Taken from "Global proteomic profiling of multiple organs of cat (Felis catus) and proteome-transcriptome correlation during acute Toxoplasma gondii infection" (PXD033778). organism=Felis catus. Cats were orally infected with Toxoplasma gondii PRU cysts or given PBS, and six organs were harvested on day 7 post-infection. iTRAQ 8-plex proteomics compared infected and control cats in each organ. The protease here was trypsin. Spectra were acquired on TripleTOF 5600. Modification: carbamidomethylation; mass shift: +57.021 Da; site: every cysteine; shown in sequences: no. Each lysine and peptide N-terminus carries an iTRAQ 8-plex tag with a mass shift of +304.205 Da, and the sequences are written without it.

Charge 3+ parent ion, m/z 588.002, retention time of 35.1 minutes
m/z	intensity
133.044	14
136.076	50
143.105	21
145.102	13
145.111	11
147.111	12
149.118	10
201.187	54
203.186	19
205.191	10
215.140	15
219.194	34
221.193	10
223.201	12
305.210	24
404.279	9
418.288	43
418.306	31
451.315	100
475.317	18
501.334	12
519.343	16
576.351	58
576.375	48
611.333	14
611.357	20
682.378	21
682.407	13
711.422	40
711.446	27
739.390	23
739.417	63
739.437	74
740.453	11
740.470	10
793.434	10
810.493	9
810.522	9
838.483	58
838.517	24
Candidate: LTGYVLEACK
Estimated probability: 99%
Other possibilities: none close
Molecular formula: C65[13C]14H132N18[15N]2O22S; Matched intensity: 45%; Backbone bonds with an ion: 8 of 9; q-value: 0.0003; Organism: Felis catus
Marked peaks: 451.315 y1 | 611.357 y2 | 682.378 y3 | 418.288 b1 | 519.343 b2 | 576.375 b3 | 739.437 b4 | 838.483 b5 | 501.334 b2-H2O | 133.044 imm(C(cam)) | 136.076 imm(Y) | 305.210 intact tag